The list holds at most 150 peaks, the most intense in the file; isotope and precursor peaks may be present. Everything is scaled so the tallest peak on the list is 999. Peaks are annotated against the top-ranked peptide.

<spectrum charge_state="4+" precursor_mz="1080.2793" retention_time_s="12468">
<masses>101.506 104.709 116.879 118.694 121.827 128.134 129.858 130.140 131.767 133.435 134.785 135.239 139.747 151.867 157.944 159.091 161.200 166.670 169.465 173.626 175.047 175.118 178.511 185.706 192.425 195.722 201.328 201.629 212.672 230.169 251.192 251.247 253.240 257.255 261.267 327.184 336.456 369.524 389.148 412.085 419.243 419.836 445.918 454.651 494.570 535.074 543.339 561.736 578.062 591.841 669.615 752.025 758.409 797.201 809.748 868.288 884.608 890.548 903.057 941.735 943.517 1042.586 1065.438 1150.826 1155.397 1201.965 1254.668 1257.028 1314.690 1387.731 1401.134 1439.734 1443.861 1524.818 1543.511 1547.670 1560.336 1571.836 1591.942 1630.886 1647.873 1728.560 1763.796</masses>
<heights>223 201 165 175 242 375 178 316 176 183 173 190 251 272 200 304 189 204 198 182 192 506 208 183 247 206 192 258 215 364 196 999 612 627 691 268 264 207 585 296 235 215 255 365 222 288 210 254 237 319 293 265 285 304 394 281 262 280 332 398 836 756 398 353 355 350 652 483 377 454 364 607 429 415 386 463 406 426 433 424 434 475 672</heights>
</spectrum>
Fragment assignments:
943.517 → b6
1042.586 → b7
1763.796 → y13
1254.668 → b9
1439.734 → b11
175.118 → y1
1065.438 → y9
128.134 → reporter
230.169 → cleaved tag
130.140 → reporter
159.091 → imm W
First choice: [TMT6plex]-IMRPTDVPDQGLLC[Carbamidomethyl]DLLWSDPDK[TMT6plex]ETMGWGENDR
Est. probability: 60%
Observed mass: 4317.088 Da

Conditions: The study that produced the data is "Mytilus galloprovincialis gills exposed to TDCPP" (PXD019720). The sample comes from Mytilus galloprovincialis. Recorded for this sample: run type: fraction series; material: gills; mixed conditions: control, solvent control (acetone) and TDCPP 10 µg/L at 7 and 28 days; extract: high pH reversed-phase peptide fraction; fraction: fraction 5. The protease here was trypsin. Spectra from LTQ Orbitrap Elite.